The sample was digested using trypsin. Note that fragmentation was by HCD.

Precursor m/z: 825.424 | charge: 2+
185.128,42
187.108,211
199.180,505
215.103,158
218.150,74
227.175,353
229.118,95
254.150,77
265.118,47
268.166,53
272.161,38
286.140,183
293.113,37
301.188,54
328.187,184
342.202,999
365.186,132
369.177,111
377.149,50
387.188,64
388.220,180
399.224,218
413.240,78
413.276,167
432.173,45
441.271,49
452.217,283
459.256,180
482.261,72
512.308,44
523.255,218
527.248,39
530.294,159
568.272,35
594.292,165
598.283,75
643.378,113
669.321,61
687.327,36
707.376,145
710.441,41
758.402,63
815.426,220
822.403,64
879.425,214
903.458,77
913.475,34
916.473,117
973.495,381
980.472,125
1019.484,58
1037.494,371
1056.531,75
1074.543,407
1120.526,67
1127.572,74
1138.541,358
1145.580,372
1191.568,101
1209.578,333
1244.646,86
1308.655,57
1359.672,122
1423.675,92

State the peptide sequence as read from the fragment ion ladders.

The precursor appears at m/z 825.424 with charge 2+; its neutral mass is 1648.833 Da.

y ions in order from the C-terminus, measured from water plus a proton (19.018):
y2 218.150: +199.132 = possibly A + K (order not shown)
y3 365.186: +147.036 = M(+15.99)
y4 452.217: +87.031 = S
y5 523.255: +71.038 = A
y6 594.292: +71.037 = A
y7 707.376: +113.084 = L/I
y8 822.403: +115.027 = D
y9 879.425: +57.022 = G
y10 980.472: +101.047 = T
y11 1037.494: +57.022 = G
y12 1138.541: +101.047 = T
y13 1209.578: +71.037 = A
y14 1308.655: +99.077 = V
y15 1423.675: +115.020 = D
What remains between the final y ion and the whole peptide (MH+)? 226.17 = perhaps L/I + L/I

The b series goes from the N-terminus, and its starting value is a proton (1.007):
b2 227.175: +226.168 = perhaps L/I + L/I
b3 342.202: +115.027 = D
b4 441.271: +99.069 = V
b5 512.308: +71.037 = A

These steps get as far as [226.168 Da]DVATGTGDLAASM[Oxidation][199.132 Da], leaving the gaps open. L stands for leucine or isoleucine, which have the same mass.

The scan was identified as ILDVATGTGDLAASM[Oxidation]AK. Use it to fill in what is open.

IL weighs 226.168, for the gap of 226.168.
AK weighs 199.132, for the gap of 199.132.
Whole peptide: calculated 1648.834 Da, measured 1648.833.

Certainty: confident, 99%
Labelled peaks: 185.128 int(LA) | 187.108 int(DV-CO) | 199.180 a2 | 215.103 int(DV) | 218.150 y2 | 227.175 b2 | 229.118 int(LD) | 254.150 int(VAT-H2O) | 272.161 int(VAT) | 286.140 int(DVA) | 301.188 y3-CH4SO | 328.187 int(LDV) | 342.202 b3 | 365.186 y3 | 377.149 int(AASM[Oxidation]) | 387.188 int(DVAT) | 388.220 y4-CH4SO | 399.224 int(LDVA) | 413.276 a4 | 441.271 b4 | 452.217 y4 | 459.256 y5-CH4SO | 512.308 b5 | 523.255 y5 | 530.294 y6-CH4SO | 594.292 y6 | 643.378 y7-CH4SO | 707.376 y7 | 758.402 y8-CH4SO | 815.426 y9-CH4SO | 822.403 y8 | 879.425 y9 | 916.473 y10-CH4SO | 973.495 y11-CH4SO | 980.472 y10 | 1019.484 y11-H2O | 1037.494 y11 | 1074.543 y12-CH4SO | 1120.526 y12-H2O | 1138.541 y12 | 1145.580 y13-CH4SO | 1191.568 y13-H2O | 1209.578 y13 | 1244.646 y14-CH4SO | 1308.655 y14 | 1359.672 y15-CH4SO | 1423.675 y15